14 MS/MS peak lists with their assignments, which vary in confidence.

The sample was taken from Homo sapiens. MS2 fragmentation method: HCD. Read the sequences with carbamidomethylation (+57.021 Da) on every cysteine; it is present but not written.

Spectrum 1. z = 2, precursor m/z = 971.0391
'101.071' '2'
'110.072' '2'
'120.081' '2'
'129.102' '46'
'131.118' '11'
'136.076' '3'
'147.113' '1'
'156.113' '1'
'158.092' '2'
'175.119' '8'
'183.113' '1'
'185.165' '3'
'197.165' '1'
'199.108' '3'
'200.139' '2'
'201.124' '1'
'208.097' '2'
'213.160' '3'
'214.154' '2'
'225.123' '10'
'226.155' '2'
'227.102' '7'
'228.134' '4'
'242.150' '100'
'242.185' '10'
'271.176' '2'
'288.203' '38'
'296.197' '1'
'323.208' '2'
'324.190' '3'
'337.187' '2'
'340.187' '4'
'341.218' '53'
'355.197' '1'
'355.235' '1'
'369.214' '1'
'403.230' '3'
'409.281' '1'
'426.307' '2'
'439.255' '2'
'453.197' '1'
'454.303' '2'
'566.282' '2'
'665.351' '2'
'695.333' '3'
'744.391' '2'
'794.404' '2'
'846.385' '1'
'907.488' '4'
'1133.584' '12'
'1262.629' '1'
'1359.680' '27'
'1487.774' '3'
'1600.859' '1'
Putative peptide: LQVLKPEPELVYEDLR
Posterior probability: 0.99
Ion assignments:
m/z 242.150: b2
m/z 341.218: b3
m/z 288.203: y2
m/z 1359.680: y11
m/z 1133.584: y9
m/z 225.123: b2-NH3
m/z 242.185: internal LK
m/z 175.119: y1
m/z 227.102: internal PE
m/z 340.187: internal PEL
m/z 228.134: internal QV
m/z 907.488: y7
m/z 199.108: internal PE-CO
m/z 136.076: immonium Y
m/z 324.190: b3-NH3
m/z 403.230: y3
m/z 185.165: internal VL-CO
m/z 695.333: y5
m/z 213.160: internal VL
m/z 1487.774: y12
m/z 439.255: internal PELV
m/z 454.303: b4
m/z 323.208: b3-H2O
m/z 426.307: a4
m/z 271.176: y2-NH3
m/z 744.391: y12^2
m/z 200.139: internal QV-CO
m/z 214.154: a2
m/z 158.092: y1-NH3
m/z 566.282: internal PEPEL
m/z 794.404: y6
m/z 665.351: internal PEPELV
m/z 226.155: internal KP
m/z 337.187: internal KPE-H2O
m/z 101.071: immonium Q
m/z 1262.629: y10
m/z 1600.859: y13
m/z 453.197: internal PEPE
m/z 355.197: internal KPE

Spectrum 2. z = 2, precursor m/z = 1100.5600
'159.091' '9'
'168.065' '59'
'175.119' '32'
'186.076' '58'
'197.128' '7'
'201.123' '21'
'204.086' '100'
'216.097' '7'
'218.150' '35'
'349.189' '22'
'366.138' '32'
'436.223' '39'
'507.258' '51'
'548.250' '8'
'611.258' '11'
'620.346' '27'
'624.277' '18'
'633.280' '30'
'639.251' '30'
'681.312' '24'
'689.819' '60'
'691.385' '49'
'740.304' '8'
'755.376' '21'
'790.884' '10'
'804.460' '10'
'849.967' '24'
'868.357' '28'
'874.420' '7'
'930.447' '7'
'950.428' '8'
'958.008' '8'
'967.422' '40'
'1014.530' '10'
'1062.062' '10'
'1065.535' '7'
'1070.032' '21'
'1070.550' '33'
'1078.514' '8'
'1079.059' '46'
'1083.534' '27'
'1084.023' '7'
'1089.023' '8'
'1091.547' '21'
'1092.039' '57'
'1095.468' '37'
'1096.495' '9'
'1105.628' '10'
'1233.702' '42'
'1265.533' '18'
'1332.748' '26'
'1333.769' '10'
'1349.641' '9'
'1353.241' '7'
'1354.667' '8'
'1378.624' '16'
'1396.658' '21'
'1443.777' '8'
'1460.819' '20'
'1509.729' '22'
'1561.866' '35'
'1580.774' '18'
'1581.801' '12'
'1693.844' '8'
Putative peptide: [+43.0058]-ENTNHTQVQSTLLALASMAK
Posterior probability: 0.99
Ion assignments:
m/z 689.819: b12-H2O^2
m/z 1092.039: prec-NH3^2
m/z 507.258: y5
m/z 691.385: y7
m/z 1233.702: y12
m/z 967.422: b8
m/z 436.223: y4
m/z 1095.468: b9
m/z 1561.866: y15
m/z 218.150: y2
m/z 633.280: b11-H2O^2
m/z 639.251: b5
m/z 868.357: b7
m/z 620.346: y6
m/z 1332.748: y13
m/z 849.967: y16^2
m/z 349.189: y3
m/z 1509.729: b13
m/z 1091.547: prec-H2O^2
m/z 755.376: b13^2
m/z 201.123: y2-NH3
m/z 1396.658: b12
m/z 1460.819: y14
m/z 1265.533: b11-H2O
m/z 1580.774: b14
m/z 1378.624: b12-H2O
m/z 611.258: a5
m/z 1105.628: y11
m/z 1014.530: y19^2
m/z 804.460: y8
m/z 790.884: b14^2
m/z 740.304: b6
m/z 1693.844: b15
m/z 1443.777: y14-NH3
m/z 874.420: b16-NH3^2
m/z 216.097: internal NT

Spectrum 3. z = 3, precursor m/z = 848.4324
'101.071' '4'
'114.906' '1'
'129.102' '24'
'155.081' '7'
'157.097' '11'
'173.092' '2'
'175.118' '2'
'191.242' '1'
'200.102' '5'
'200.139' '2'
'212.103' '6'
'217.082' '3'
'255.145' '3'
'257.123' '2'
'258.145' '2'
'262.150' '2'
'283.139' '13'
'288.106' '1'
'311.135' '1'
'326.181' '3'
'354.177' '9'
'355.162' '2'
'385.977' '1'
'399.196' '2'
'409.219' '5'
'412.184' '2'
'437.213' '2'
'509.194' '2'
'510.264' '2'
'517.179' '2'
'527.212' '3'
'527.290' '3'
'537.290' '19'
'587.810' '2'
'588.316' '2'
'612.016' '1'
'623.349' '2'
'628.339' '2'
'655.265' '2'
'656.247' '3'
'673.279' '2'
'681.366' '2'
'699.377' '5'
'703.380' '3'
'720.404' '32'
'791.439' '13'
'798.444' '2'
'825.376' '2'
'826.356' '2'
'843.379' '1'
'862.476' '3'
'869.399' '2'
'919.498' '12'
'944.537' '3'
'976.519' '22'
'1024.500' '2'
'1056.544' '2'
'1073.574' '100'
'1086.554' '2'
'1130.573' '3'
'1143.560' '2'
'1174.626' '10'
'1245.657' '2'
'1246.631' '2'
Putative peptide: GVTDGNEVAKAQQATPGGAAPTIFSR
Posterior probability: 0.99
Ion assignments:
m/z 1073.574: y11
m/z 720.404: y6
m/z 129.102: a2
m/z 976.519: y10
m/z 537.290: y11^2
m/z 283.139: internal PGGA
m/z 791.439: y7
m/z 919.498: y9
m/z 157.097: b2
m/z 1174.626: y12
m/z 354.177: internal PGGAA
m/z 155.081: internal PG
m/z 212.103: internal PGG
m/z 200.102: internal AQ
m/z 409.219: y3
m/z 101.071: immonium Q
m/z 703.380: y6-NH3
m/z 862.476: y8
m/z 527.212: b6-NH3
m/z 656.247: b7-NH3
m/z 217.082: internal TD
m/z 258.145: b3
m/z 1056.544: y11-NH3
m/z 655.265: b7-H2O
m/z 200.139: internal AK
m/z 175.118: y1
m/z 1245.657: y13
m/z 173.092: internal AT
m/z 588.316: y12^2 isotope
m/z 587.810: y12^2
m/z 257.123: internal QQ
m/z 826.356: b9-NH3
m/z 399.196: internal AQQA
m/z 262.150: y2
m/z 412.184: b5-H2O
m/z 1024.500: b11-H2O
m/z 825.376: b9-H2O
m/z 355.162: b4-H2O
m/z 673.279: b7
m/z 623.349: y5
m/z 843.379: b9

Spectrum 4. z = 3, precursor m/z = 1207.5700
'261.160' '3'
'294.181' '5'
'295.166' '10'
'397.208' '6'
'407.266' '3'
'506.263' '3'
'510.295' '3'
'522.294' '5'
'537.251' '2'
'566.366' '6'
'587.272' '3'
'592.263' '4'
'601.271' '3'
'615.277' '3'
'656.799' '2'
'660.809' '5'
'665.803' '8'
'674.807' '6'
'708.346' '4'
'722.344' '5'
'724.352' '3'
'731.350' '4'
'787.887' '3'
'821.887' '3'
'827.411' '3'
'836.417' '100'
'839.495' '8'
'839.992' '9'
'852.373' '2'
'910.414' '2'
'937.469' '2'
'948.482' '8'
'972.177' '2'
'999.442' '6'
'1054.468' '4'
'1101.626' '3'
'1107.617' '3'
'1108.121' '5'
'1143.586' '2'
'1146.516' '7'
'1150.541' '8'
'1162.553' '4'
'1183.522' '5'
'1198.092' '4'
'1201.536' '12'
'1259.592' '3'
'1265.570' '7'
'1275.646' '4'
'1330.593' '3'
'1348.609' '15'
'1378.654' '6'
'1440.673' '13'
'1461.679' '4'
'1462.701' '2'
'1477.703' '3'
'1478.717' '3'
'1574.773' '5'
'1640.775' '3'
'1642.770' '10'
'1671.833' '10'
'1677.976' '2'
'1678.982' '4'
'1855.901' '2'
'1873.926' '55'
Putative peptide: AVEWESNGQPENNYKTTPPVLDSDGSFFLYSK at M+1
Posterior probability: 0.80
Other candidates: AVEWESN[+0.9840]GQPENNYKTTPPVLDSDGSFFLYSK (0.05)
Ion assignments, assuming the first:
m/z 836.417: y15^2
m/z 1873.926: y17
m/z 1671.833: y15
m/z 948.482: y8
m/z 1150.541: y10
m/z 1265.570: y11
m/z 397.208: y3
m/z 1378.654: y12
m/z 522.294: internal PPVLD
m/z 1574.773: y14
m/z 294.181: internal PPV
m/z 261.160: internal FL
m/z 407.266: internal PPVL
m/z 787.887: y14^2
m/z 615.277: b5
m/z 510.295: y4
m/z 827.411: y15-H2O^2
m/z 937.469: y17^2
m/z 1855.901: y17-H2O

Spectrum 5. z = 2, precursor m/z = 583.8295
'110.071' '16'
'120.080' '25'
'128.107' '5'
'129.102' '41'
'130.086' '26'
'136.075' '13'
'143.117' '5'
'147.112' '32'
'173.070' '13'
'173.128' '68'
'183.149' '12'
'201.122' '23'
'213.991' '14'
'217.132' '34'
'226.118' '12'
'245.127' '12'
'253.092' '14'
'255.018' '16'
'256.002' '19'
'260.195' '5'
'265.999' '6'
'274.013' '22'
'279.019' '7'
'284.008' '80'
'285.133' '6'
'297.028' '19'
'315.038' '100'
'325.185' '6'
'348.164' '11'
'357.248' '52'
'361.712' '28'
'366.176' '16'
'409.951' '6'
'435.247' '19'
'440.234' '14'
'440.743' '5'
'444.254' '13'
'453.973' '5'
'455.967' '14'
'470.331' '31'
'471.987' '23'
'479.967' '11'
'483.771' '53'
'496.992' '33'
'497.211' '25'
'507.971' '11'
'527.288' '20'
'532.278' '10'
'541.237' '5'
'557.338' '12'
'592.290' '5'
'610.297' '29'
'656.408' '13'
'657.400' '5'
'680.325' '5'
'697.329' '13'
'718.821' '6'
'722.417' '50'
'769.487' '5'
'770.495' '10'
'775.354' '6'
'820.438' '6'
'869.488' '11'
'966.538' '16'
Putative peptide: ISPFHDIPLK
Posterior probability: 0.99
Ion assignments:
m/z 173.128: a2
m/z 483.771: y8^2
m/z 357.248: y3
m/z 722.417: y6
m/z 129.102: y1-H2O
m/z 147.112: y1
m/z 470.331: y4
m/z 610.297: internal PFHDI
m/z 361.712: y6^2
m/z 130.086: y1-NH3
m/z 497.211: internal PFHD
m/z 120.080: immonium F
m/z 201.122: b2
m/z 527.288: y9^2
m/z 435.247: y7^2
m/z 366.176: internal HDI
m/z 110.071: immonium H
m/z 966.538: y8
m/z 697.329: b6
m/z 869.488: y7
m/z 260.195: y2

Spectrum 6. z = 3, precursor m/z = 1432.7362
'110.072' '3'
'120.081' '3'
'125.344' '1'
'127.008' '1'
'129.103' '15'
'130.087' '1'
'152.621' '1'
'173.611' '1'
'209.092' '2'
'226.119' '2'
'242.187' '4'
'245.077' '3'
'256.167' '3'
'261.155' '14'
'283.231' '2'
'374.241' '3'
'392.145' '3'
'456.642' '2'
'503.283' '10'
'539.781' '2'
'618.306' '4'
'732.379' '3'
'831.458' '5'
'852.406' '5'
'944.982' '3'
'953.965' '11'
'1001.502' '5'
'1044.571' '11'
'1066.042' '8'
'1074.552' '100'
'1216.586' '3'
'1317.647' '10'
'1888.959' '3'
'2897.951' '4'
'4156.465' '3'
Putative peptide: [+42.0106]-WKSVESVPKLVSEYMSKKIKVDEFVTHNLSFDEINK
Posterior probability: 0.90
Ion assignments:
m/z 1074.552: y18^2
m/z 129.103: y1-H2O
m/z 261.155: y2
m/z 953.965: y16^2
m/z 1317.647: y11
m/z 503.283: y4
m/z 1066.042: y18-NH3^2
m/z 852.406: y7
m/z 242.187: internal KL
m/z 618.306: y5
m/z 1216.586: y10
m/z 120.081: immonium F
m/z 1888.959: b32-NH3^2
m/z 245.077: internal DE
m/z 374.241: y3
m/z 392.145: internal DEF
m/z 110.072: immonium H
m/z 130.087: y1-NH3

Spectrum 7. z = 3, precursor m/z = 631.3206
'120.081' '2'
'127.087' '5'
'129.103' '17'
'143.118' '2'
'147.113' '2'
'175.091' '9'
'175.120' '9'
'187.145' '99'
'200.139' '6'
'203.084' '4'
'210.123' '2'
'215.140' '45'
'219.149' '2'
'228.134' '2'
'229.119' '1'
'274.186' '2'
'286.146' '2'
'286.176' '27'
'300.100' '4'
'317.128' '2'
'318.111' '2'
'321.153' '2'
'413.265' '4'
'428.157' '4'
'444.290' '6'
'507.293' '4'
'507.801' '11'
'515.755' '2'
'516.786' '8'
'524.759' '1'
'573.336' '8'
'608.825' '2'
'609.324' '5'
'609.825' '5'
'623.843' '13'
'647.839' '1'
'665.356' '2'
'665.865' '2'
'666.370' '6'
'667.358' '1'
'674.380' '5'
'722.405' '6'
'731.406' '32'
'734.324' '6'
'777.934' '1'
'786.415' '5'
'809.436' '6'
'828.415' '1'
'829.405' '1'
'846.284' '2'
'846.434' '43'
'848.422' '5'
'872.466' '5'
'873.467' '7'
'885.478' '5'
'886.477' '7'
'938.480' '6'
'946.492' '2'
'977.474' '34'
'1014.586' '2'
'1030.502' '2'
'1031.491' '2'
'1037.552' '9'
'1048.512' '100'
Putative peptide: GESTVRTIAMDGTEGLVR
Posterior probability: 0.90
Ion assignments:
m/z 1048.512: y10
m/z 846.434: y8
m/z 977.474: y9
m/z 731.406: y7
m/z 286.176: internal TIA
m/z 175.120: y1
m/z 573.336: y5
m/z 444.290: y4
m/z 674.380: y6
m/z 318.111: internal AMD
m/z 1030.502: y10-H2O
m/z 274.186: y2
m/z 1031.491: y10-NH3
m/z 515.755: y10-H2O^2
m/z 829.405: y8-NH3
m/z 828.415: y8-H2O
m/z 524.759: y10^2

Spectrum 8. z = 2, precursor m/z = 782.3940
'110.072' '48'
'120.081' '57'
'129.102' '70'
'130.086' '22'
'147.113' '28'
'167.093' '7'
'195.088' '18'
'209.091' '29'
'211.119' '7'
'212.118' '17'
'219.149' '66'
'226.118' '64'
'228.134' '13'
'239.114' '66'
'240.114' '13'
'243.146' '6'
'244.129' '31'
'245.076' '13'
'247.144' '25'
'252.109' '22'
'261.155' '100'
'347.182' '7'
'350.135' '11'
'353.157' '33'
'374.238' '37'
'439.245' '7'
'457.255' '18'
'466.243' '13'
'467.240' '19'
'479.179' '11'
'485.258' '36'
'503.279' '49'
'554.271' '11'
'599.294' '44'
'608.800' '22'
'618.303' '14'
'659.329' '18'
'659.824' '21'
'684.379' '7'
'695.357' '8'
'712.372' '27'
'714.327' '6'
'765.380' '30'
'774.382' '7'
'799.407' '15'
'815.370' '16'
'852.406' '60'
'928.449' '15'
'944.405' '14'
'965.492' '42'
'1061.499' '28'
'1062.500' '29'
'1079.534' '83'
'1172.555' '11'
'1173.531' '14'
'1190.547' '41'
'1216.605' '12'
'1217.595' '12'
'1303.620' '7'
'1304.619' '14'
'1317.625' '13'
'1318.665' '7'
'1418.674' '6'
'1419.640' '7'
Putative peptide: FVTHNLSFDEINK
Posterior probability: 0.99
Ion assignments:
m/z 261.155: y2
m/z 1079.534: y9
m/z 129.102: y1-H2O
m/z 219.149: a2
m/z 239.114: internal TH
m/z 852.406: y7
m/z 120.081: immonium F
m/z 503.279: y4
m/z 110.072: immonium H
m/z 599.294: b5
m/z 965.492: y8
m/z 1190.547: b10
m/z 374.238: y3
m/z 485.258: b4
m/z 353.157: internal THN
m/z 244.129: y2-NH3
m/z 765.380: y6
m/z 1062.500: y9-NH3
m/z 1061.499: b9
m/z 147.113: y1
m/z 712.372: b6
m/z 247.144: b2
m/z 252.109: internal HN
m/z 608.800: y10^2
m/z 130.086: y1-NH3
m/z 467.240: b4-H2O
m/z 659.329: y11^2
m/z 457.255: a4
m/z 799.407: b7
m/z 618.303: y5
m/z 1173.531: b10-NH3
m/z 1317.625: y11
m/z 228.134: internal NL
m/z 245.076: internal DE
m/z 466.243: internal THNL
m/z 1216.605: y10
m/z 350.135: internal SFD
m/z 479.179: internal SFDE
m/z 1172.555: b10-H2O
m/z 695.357: b6-NH3
m/z 684.379: a6
m/z 211.119: internal TH-CO
m/z 1303.620: b11
m/z 243.146: y2-H2O

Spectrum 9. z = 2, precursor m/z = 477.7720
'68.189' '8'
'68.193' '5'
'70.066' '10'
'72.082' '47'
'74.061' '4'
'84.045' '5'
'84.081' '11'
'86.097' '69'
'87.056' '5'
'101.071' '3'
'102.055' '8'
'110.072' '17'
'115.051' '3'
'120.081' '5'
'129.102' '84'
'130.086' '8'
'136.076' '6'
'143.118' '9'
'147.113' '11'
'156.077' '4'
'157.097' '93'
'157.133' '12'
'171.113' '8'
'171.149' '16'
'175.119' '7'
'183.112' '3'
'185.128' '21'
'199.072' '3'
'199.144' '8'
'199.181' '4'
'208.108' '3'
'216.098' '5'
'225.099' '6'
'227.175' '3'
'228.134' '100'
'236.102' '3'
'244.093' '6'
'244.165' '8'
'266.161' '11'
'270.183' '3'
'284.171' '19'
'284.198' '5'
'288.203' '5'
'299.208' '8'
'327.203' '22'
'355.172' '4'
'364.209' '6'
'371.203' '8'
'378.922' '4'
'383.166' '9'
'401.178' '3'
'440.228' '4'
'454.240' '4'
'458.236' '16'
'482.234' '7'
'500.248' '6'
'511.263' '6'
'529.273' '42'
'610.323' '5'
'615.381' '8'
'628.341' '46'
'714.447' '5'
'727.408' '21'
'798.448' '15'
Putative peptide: [+43.0058]-LAVVASSHK
Posterior probability: 0.99
Ion assignments:
m/z 228.134: b2
m/z 157.097: b1
m/z 129.102: a1
m/z 86.097: immonium L/I
m/z 72.082: immonium V
m/z 628.341: y6
m/z 529.273: y5
m/z 327.203: b3
m/z 727.408: y7
m/z 284.171: y2
m/z 110.072: immonium H
m/z 458.236: y4
m/z 171.149: internal VV-CO
m/z 798.448: y8
m/z 147.113: y1
m/z 266.161: y2-H2O
m/z 84.081: immonium K-NH3
m/z 143.118: internal AV-CO
m/z 383.166: internal ASSH
m/z 130.086: y1-NH3
m/z 371.203: y3
m/z 299.208: a3
m/z 171.113: internal AV
m/z 199.144: internal VV
m/z 225.099: internal SH
m/z 364.209: y7^2
m/z 511.263: y5-H2O
m/z 440.228: y4-H2O
m/z 270.183: internal AVV

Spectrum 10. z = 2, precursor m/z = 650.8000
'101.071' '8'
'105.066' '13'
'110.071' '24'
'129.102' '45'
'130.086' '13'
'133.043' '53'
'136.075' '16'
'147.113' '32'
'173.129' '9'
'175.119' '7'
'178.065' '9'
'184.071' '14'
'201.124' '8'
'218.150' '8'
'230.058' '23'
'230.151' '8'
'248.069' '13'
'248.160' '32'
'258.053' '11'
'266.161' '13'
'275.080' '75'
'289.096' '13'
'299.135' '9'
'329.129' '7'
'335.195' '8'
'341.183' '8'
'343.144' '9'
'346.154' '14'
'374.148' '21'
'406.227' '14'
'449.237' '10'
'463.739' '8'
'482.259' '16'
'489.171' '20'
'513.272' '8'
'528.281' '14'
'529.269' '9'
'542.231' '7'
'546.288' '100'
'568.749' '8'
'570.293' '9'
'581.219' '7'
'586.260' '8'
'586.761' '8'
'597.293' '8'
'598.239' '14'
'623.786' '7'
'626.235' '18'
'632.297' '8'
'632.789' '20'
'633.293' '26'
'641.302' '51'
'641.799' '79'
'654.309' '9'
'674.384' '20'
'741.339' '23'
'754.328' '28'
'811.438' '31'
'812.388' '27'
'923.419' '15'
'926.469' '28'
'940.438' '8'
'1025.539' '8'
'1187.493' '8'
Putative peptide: CNVDHKPSNTK at M+1
Posterior probability: 0.90
Ion assignments:
m/z 546.288: y5
m/z 641.799: prec-NH3^2
m/z 275.080: b2
m/z 133.043: a1
m/z 641.302: prec-H2O^2
m/z 129.102: y1-H2O
m/z 147.113: y1
m/z 248.160: y2
m/z 811.438: y7
m/z 754.328: b6
m/z 926.469: y8
m/z 110.071: immonium H
m/z 374.148: b3
m/z 674.384: y6
m/z 489.171: b4
m/z 626.235: b5
m/z 406.227: y7^2
m/z 528.281: y5-H2O
m/z 346.154: a3
m/z 598.239: a5
m/z 130.086: y1-NH3
m/z 266.161: internal HK
m/z 258.053: b2-NH3
m/z 449.237: y4
m/z 299.135: internal PSN
m/z 570.293: y10^2
m/z 529.269: y5-NH3
m/z 463.739: y8^2
m/z 230.151: y2-H2O
m/z 1025.539: y9
m/z 568.749: b10-NH3^2
m/z 513.272: y9^2

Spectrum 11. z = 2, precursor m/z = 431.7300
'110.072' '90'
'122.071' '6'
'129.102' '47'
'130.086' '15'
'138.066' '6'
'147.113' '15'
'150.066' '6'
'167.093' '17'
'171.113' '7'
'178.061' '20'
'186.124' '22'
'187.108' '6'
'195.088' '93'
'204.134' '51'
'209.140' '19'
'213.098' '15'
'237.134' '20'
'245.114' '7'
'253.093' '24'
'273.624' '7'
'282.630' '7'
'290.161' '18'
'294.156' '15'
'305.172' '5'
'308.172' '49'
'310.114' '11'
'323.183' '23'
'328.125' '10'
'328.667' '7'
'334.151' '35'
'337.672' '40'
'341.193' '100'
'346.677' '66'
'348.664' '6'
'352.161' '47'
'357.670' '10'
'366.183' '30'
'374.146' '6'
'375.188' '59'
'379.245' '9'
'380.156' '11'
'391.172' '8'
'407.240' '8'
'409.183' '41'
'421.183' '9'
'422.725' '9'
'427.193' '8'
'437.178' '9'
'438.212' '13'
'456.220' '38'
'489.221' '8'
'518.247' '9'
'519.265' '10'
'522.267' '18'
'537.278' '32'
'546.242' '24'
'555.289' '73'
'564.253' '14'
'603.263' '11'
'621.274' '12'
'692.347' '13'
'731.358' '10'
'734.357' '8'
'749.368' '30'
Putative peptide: IGHVDHGK
Posterior probability: 0.99
Ion assignments:
m/z 341.193: y3
m/z 195.088: internal GH
m/z 110.072: immonium H
m/z 555.289: y5
m/z 346.677: y6^2
m/z 375.188: y7^2
m/z 204.134: y2
m/z 308.172: b3
m/z 352.161: internal HVD
m/z 129.102: y1-H2O
m/z 409.183: internal GHVD
m/z 337.672: y6-H2O^2
m/z 456.220: y4
m/z 537.278: y5-H2O
m/z 749.368: y7
m/z 366.183: y7-H2O^2
m/z 253.093: internal DH
m/z 323.183: y3-H2O
m/z 186.124: y2-H2O
m/z 237.134: internal HV
m/z 209.140: internal HV-CO
m/z 290.161: b3-H2O
m/z 522.267: b5
m/z 167.093: internal GH-CO
m/z 130.086: y1-NH3
m/z 147.113: y1
m/z 294.156: internal GHV
m/z 692.347: y6
m/z 438.212: y4-H2O
m/z 310.114: internal DHG
m/z 731.358: y7-H2O
m/z 422.725: prec-H2O^2
m/z 379.245: a4
m/z 489.221: internal HVDH
m/z 407.240: b4
m/z 171.113: b2
m/z 187.108: y2-NH3

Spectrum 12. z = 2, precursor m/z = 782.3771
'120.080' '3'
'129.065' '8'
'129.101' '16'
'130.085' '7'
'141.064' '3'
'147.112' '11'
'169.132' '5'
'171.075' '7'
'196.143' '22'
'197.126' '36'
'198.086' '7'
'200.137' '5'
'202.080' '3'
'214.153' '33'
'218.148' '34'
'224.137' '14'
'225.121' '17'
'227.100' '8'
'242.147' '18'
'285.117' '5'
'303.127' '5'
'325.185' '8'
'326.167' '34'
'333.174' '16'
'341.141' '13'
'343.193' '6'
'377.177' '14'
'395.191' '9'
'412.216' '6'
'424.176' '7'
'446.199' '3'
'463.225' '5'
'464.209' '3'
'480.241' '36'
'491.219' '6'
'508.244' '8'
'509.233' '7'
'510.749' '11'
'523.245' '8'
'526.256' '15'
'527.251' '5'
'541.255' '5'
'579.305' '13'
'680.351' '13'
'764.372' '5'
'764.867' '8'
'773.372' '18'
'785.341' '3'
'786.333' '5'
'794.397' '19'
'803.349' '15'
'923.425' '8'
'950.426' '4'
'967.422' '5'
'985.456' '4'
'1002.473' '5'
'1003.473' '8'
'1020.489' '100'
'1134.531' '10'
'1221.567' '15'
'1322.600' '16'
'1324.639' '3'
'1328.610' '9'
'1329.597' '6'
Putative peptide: QVAMNPQ[+0.9840]NTVFDAK
Posterior probability: 0.95
Other candidates: QVAMNPQN[+0.9840]TVFDAK (0.05)
These differ only in where the modification sits.
Ion assignments, assuming the first:
m/z 1020.489: y9
m/z 480.241: y4
m/z 218.148: y2
m/z 794.397: y7
m/z 333.174: y3
m/z 129.101: y1-H2O
m/z 579.305: y5
m/z 341.141: internal NPQ[+0.9840]
m/z 680.351: y6
m/z 510.749: y9^2
m/z 147.112: y1
m/z 1134.531: y10
m/z 1003.473: y9-NH3
m/z 227.100: internal PQ[+0.9840]
m/z 130.085: y1-NH3
m/z 200.137: a2
m/z 1002.473: y9-H2O
m/z 541.255: internal PQ[+0.9840]NTV
m/z 967.422: b9-H2O
m/z 120.080: immonium F

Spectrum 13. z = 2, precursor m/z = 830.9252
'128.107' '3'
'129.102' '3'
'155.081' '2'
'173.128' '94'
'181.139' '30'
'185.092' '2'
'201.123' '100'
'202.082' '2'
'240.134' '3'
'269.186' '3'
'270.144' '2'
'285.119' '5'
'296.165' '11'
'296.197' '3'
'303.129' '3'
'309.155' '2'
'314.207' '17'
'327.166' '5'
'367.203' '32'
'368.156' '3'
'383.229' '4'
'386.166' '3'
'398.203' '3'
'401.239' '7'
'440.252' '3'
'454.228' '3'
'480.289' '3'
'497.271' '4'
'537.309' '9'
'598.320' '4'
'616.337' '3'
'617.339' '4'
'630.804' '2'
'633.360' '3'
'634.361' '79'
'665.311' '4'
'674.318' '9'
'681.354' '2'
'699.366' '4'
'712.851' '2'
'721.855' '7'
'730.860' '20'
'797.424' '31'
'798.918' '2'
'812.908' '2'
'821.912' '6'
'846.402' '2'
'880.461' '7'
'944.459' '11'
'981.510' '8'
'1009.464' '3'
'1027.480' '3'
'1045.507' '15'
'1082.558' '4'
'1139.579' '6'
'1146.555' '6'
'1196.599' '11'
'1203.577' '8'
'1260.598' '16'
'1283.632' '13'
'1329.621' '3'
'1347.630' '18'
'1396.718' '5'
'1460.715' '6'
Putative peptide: TVLSGGTTMYPGIAHR
Posterior probability: 0.90
Ion assignments:
m/z 201.123: b2
m/z 173.128: a2
m/z 730.860: y14^2
m/z 1347.630: y13
m/z 314.207: b3
m/z 1260.598: y12
m/z 1045.507: y9
m/z 944.459: y8
m/z 674.318: y13^2
m/z 1203.577: y11
m/z 721.855: y14-H2O^2
m/z 401.239: b4
m/z 1460.715: y14
m/z 821.912: prec-H2O^2
m/z 1146.555: y10
m/z 665.311: y13-H2O^2
m/z 383.229: b4-H2O
m/z 699.366: b8-H2O
m/z 497.271: b6-H2O
m/z 598.320: b7-H2O
m/z 1329.621: y13-H2O
m/z 440.252: b5-H2O
m/z 296.197: b3-H2O
m/z 155.081: internal PG
m/z 630.804: y12^2

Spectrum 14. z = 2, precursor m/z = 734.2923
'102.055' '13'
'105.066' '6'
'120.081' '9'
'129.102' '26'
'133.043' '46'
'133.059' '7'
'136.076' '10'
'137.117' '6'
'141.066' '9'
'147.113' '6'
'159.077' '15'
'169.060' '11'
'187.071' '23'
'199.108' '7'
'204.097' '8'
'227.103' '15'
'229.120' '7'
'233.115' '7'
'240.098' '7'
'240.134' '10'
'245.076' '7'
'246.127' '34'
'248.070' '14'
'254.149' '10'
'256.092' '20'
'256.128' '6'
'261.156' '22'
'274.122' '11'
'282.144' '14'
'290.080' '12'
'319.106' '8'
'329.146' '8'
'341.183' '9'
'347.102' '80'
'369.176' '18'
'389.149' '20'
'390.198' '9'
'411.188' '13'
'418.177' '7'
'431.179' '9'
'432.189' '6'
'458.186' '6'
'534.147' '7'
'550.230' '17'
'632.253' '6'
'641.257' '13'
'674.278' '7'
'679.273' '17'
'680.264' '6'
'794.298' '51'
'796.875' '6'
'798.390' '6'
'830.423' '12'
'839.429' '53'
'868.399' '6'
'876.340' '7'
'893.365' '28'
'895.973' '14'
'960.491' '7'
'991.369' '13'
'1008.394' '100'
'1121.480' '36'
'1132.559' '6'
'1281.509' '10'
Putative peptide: GECIDVDECEKN
Posterior probability: 0.99
Ion assignments:
m/z 1008.394: y8
m/z 347.102: b3
m/z 794.298: y6
m/z 133.043: immonium C(cam)
m/z 1121.480: y9
m/z 246.127: internal CI-CO
m/z 893.365: y7
m/z 187.071: b2
m/z 261.156: y2
m/z 389.149: internal CID
m/z 550.230: y4
m/z 679.273: y5
m/z 159.077: a2
m/z 641.257: y10^2
m/z 102.055: immonium E
m/z 991.369: y8-NH3
m/z 290.080: internal EC
m/z 274.122: internal CI
m/z 169.060: b2-H2O
m/z 1281.509: y10
m/z 390.198: y3
m/z 319.106: a3
m/z 876.340: y7-NH3
m/z 229.120: internal ID
m/z 534.147: internal DECE
m/z 674.278: b6
m/z 418.177: internal CEK
m/z 133.059: y1
m/z 245.076: internal DE
m/z 632.253: y10-H2O^2